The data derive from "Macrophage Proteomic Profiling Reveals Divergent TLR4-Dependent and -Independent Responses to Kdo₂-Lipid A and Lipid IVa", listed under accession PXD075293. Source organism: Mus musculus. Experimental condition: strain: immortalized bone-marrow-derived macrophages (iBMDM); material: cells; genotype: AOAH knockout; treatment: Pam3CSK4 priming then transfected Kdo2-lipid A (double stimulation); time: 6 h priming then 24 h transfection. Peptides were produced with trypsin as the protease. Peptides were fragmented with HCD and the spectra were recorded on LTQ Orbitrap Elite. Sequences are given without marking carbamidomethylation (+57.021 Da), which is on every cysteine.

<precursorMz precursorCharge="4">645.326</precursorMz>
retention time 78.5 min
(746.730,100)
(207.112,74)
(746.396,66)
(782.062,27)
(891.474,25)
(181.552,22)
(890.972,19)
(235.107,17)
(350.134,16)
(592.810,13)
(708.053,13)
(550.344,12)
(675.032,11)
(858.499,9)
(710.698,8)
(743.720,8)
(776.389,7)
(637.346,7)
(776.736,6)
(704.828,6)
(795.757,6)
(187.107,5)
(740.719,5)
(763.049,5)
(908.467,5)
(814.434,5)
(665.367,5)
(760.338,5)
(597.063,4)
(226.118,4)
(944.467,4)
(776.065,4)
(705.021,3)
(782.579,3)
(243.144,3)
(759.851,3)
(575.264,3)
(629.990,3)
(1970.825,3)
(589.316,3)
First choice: SFDVNKP(+15.99)GCEVDDLKGGVAGGSILK (35%)
Neutral mass: 2577.275 Da
Matched peaks: a2+ (207.112), b2+ (235.107), int. KGG (243.144), b3+ (350.134), y12++ (550.344), y19+++ (629.990), y14++ (665.367), y21+++ (710.698), y22+++ (743.720), y23+++ (782.062), y10+ (858.499), y19++ (944.467)